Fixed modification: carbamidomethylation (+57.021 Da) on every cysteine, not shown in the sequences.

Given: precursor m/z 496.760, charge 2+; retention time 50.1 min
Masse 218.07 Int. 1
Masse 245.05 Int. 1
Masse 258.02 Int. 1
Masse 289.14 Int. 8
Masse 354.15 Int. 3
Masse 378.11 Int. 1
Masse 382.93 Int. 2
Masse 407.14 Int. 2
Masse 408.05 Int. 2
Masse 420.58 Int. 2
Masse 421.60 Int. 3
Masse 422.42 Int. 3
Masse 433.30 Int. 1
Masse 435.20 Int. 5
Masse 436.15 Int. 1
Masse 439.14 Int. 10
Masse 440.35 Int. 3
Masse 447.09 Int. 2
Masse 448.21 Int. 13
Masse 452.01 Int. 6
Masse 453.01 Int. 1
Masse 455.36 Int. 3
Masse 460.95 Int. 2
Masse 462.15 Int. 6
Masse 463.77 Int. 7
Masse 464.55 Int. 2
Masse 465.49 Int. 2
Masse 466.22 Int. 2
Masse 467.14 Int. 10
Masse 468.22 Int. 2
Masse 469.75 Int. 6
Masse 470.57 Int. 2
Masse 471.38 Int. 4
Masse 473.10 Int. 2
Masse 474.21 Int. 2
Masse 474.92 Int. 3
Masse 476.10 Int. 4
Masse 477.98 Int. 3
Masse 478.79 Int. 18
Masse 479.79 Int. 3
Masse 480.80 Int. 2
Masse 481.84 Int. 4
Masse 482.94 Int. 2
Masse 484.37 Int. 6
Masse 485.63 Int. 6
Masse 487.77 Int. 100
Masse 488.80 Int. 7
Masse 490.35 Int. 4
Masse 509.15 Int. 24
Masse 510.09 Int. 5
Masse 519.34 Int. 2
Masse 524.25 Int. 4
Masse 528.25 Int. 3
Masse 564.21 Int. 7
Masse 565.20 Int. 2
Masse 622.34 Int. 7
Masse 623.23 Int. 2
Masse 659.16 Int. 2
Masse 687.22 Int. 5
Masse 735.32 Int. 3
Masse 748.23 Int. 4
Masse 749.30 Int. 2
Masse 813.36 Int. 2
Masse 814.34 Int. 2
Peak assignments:
289.14 → y3+
509.15 → y5+
622.34 → y6+
735.32 → y7+
484.37 → b4+
435.20 → y4-NH3+
354.15 → b3-NH3+
467.14 → b4-NH3+
524.25 → b5-NH3+
687.22 → b6-NH3+
487.77 → prec-H2O++
436.15 → y4-NH3+ iso1
468.22 → b4-NH3+ iso1
510.09 → y5+ iso1
623.23 → y6+ iso1
Best hit: QELIGYGGR
P(correct): 99%
Molecular formula: C43H69N13O14 | Calculated mass: 991.5087 Da | Matched intensity: 52% | Bond coverage: 4 of 8 | Measured neutral mass: 991.505 Da | Order not shown by the fragments: Q1-E2, G5-Y6, G7-R9

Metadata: Species of origin: Pieris rapae rapae. The study characterizes the sperm proteome of the Cabbage White butterfly, comparing fertilizing eupyrene sperm with anucleate apyrene sperm. Sperm morphs were separated by panning from wild-caught adult males, pooled three males per biological replicate (six per morph), and analyzed label-free with technical replicates. Conditions of this sample: health: wild-caught adult male. The peptides come from proteins digested with trypsin. Measured on Orbitrap Fusion Lumos (CID). Low-resolution MS/MS; allow 0.5 m/z on fragment masses.